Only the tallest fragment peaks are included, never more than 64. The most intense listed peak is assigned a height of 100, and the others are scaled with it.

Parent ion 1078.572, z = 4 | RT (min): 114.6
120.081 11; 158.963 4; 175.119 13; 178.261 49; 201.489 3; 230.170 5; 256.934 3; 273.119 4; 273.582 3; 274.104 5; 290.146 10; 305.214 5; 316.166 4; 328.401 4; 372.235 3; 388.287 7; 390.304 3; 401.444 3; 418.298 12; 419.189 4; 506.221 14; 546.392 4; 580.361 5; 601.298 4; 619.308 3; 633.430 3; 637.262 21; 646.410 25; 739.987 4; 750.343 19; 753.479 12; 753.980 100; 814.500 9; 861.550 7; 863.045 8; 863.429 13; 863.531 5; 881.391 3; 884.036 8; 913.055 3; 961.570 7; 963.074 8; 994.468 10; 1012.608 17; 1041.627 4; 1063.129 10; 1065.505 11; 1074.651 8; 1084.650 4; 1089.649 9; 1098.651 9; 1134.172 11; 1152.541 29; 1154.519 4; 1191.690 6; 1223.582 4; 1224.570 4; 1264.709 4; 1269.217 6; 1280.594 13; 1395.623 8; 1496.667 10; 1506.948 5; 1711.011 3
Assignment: [TMTpro]-LK[Succinyl]PAFIK[TMTpro]PYGTVTAANSSFLTDGASAMLIMSEDR - 0.90
Modified residues: a TMTpro tag on the N-terminus, succinylation on K2 and a TMTpro tag on K7
Monoisotopic mass: 4310.2464 Da
Intensity explained: 75%
Bonds covered: 27 of 33
Peak annotations:
175.119 y1
290.146 y2
419.189 y3
506.221 y4
637.262 y5
750.343 y6
863.429 y7
994.468 y8
1065.505 y9
1152.541 y10
1223.582 y11
1280.594 y12
1395.623 y13
1496.667 y14
418.298 b1
646.410 b2
372.235 b3 2+
814.500 b4
961.570 b5
1074.651 b6
1506.948 b7
753.980 b7 2+
884.036 b9 2+
963.074 b11 2+
1012.608 b12 2+
1063.129 b13 2+
1098.651 b14 2+
1134.172 b15 2+
273.119 y2-NH3
1089.649 b14-H2O 2+
1269.217 b18-H2O 2+
390.304 a1
274.104 int(TDG)
316.166 int(PAF)
546.392 int(IK[TMTpro])
619.308 int(PYGTVT)
861.550 int(PAFIK[TMTpro])
120.081 imm F
305.214 tag ion

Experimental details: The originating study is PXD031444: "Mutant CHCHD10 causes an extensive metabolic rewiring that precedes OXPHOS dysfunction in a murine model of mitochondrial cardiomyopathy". The origin of the sample is Mus musculus. Sample conditions: material: heart. Digested with trypsin. Data were collected with HCD fragmentation on Orbitrap Fusion Lumos.